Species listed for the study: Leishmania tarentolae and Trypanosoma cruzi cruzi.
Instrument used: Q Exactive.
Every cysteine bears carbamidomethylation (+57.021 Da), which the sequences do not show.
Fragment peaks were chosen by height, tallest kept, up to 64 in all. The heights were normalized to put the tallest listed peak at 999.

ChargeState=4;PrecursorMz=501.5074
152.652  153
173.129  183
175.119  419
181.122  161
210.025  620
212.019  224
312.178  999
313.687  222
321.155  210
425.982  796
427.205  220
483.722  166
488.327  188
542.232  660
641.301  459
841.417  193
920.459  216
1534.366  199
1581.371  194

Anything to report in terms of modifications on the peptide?
No modifications to list.

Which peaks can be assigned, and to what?
175.119  y1 +R
312.178  y2 +H
427.205  y3 +D
542.232  y4 +D
641.301  y5 +V
321.155  y5++
841.417  y7 +SI
488.327  b4
920.459  b8

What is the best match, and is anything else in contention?
KVLFCSGQIESIVDDHR
Estimated confidence: 0.99